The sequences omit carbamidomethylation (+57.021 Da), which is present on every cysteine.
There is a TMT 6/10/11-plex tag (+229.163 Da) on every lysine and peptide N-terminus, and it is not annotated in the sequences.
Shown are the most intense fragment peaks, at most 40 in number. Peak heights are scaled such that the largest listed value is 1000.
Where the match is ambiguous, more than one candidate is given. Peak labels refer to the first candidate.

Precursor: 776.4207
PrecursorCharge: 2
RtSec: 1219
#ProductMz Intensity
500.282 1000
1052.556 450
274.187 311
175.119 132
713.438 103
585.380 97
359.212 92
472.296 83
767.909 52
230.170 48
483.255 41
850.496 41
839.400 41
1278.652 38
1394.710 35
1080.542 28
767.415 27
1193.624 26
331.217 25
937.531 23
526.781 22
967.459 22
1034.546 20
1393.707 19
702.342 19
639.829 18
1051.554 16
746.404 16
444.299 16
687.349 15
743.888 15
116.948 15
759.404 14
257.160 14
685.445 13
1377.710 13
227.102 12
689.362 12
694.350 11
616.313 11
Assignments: y1 +R (175.119), y2 +V (274.187), y4 +PE (500.282), y6 +SD (702.342), y7 +H (839.400), y8 +Q (967.459), y9 +L (1080.542), y10 +L (1193.624), b1 +E (359.212), b2 +L (472.296), b3 +L (585.380), b4 +Q (713.438), b5 +H (850.496), b6 +S (937.531), b7 +D (1052.556), b7++ (526.781), b9 +PE (1278.652), b9++ (639.829), b10 +V (1377.710), b10++ (689.362), y2-NH3 (257.160), y4-NH3 (483.255), b7-H2O (1034.546), a1 (331.217), a2 (444.299), a4 (685.445), p-H2O++ (767.415), p-NH3++ (767.909), PE internal (227.102), cleaved tag (230.170)
Peptide matches:
1. ELLQHSDPEVR | high, 99%
Mods: only the fixed ones
Theoretical neutral mass: 1550.8256 Da
Matched intensity: 94%
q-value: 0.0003

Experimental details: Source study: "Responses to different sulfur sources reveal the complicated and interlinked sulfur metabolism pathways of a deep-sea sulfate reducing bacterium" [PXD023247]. Biological source: Oceanidesulfovibrio marinus. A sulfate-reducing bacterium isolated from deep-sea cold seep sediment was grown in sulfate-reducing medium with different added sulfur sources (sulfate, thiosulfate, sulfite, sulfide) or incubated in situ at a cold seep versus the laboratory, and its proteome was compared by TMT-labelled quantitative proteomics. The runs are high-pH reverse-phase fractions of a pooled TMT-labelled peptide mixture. Conditions of this sample: run type: fraction series; strain: CS1; material: cells. Enzyme used for proteolysis: trypsin. Instrument: Q Exactive Plus, HCD.